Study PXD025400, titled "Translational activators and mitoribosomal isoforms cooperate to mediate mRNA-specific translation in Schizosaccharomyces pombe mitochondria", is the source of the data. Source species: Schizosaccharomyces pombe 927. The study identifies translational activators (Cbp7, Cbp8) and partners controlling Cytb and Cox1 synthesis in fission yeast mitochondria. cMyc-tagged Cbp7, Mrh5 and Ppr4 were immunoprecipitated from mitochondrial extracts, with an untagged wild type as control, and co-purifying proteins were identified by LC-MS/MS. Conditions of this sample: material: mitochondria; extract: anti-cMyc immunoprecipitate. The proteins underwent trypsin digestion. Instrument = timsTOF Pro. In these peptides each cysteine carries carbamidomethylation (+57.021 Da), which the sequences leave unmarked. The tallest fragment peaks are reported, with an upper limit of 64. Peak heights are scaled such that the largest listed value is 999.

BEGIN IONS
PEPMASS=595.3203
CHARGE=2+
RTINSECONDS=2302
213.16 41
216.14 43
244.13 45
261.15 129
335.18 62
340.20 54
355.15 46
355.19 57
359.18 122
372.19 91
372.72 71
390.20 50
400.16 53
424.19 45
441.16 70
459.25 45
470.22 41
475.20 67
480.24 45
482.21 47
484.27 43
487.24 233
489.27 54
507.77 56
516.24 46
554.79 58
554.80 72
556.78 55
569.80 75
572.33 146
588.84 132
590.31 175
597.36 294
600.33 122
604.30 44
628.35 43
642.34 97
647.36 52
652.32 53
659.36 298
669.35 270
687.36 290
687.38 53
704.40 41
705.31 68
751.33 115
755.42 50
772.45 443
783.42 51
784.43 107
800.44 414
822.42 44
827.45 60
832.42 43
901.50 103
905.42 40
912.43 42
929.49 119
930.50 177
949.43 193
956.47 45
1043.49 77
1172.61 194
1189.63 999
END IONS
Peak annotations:
244.13: y2-NH3
261.15: y2
335.18: b6-H2O^2
359.18: b3
372.19: y3-H2O
390.20: y3
459.25: a4
470.22: b4-NH3
487.24: b4
572.33: a5
590.31: y5
600.33: b5
659.36: a6
669.35: b6-H2O
687.36: b6
772.45: a7
783.42: b7-NH3
800.44: b7
929.49: b8
1189.63: precursor
Ranked matches:
1) RAMQLSIENK [very high]
Calculated mass: 1188.6285 Da
Bond coverage: 6 of 9
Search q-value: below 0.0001
Protein: Cytochrome b-c1 complex subunit 7 (qcr7, O74533)
Protein positions: 72-81
Taxon: Schizosaccharomyces pombe
Order not fixed by the main ion series: R1-M3, N9-K10